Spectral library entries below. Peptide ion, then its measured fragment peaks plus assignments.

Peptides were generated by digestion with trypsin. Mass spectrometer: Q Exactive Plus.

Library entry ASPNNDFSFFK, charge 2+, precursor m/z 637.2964
110.02 / 9.6
120.08 / 38.5 "imm. F"
129.10 / 17.9 "y1-18"
130.09 / 14.0 "y1-17"
131.08 / 11.5 "a2"
147.11 / 16.1 "y1"
159.08 / 9.9 "b2"
183.15 / 18.2
185.13 / 11.6
211.14 / 86.1
212.10 / 51.8 "PN internal"
294.18 / 20.2 "y2"
324.23 / 50.0
395.27 / 66.5
435.26 / 10.4
441.17 / 14.5 "PNND internal"
441.25 / 9.8 "y3"
505.31 / 10.6
506.30 / 10.2
558.26 / 100.0 "y9^2"
675.36 / 13.7 "y5"
904.42 / 39.0 "y7"
1018.47 / 49.3 "y8"
Conf.: firm